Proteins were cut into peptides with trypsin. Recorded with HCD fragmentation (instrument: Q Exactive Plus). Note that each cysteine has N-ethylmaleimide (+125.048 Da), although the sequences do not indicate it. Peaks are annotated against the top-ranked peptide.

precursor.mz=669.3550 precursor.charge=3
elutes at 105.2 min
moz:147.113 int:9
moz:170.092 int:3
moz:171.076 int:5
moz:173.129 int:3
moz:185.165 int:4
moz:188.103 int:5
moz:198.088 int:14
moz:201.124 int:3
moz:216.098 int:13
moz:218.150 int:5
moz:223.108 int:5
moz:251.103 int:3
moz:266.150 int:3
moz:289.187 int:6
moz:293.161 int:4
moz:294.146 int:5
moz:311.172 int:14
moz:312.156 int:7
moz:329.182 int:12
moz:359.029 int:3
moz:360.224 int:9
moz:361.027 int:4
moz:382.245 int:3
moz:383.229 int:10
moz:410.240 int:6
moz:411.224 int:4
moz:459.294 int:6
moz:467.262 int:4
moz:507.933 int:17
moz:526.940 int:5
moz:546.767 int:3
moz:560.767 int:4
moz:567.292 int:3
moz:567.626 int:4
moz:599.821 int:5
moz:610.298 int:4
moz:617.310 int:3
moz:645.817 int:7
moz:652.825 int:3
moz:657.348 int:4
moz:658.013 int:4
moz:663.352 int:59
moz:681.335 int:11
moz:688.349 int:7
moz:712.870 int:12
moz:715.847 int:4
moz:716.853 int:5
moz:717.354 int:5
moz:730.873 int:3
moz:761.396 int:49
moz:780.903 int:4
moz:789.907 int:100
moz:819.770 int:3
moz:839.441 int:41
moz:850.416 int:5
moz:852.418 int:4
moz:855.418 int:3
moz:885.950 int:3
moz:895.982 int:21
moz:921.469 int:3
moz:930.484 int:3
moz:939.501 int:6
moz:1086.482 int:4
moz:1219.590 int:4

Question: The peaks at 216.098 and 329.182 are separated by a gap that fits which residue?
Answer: The gap comes to 113.084. The residue that fits is leucine or isoleucine (L/I), residue mass 113.084.

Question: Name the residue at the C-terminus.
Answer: K, that is, lysine.

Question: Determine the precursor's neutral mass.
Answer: The calculation (m/z − 1.00728) × 3 returns 2005.043 Da.

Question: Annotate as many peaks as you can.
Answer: 147.11 [y1] | 218.15 [y2] | 289.19 [y3] | 360.22 [y4] | 459.29 [y5] | 599.82 [y11^2] | 712.87 [y13^2] | 761.40 [y14^2] | 789.91 [y15^2] | 839.44 [y16^2] | 895.98 [y17^2] | 939.50 [y18^2] | 216.10 [b2] | 329.18 [b3] | 930.48 [b18^2] | 201.12 [y2-NH3] | 780.90 [y15-H2O^2] | 198.09 [b2-H2O] | 311.17 [b3-H2O] | 312.16 [b3-NH3] | 410.24 [b4-H2O] | 411.22 [b4-NH3] | 467.26 [b5-H2O] | 715.85 [b13-H2O^2] | 885.95 [b17-H2O^2] | 921.47 [b18-H2O^2] | 188.10 [a2] | 663.35 [parent-H2O^3]

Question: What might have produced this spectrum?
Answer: QSLVGPPESMREHVVAAAK
ID confidence: 99%
Could also be: n/a

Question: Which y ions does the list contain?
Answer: y1, y2, y3, y4, y5, y11, y13, y14, y15, y16, y17 and y18.

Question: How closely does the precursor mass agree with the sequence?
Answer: The mass error is +0.8 ppm, as the calculated m/z is 669.3544.

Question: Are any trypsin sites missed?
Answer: Yes: after R11 (1 in all).

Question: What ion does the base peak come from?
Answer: m/z 789.907 represents y15^2, namely the last 15 residues (GPPESMREHVVAAAK), charge 2+.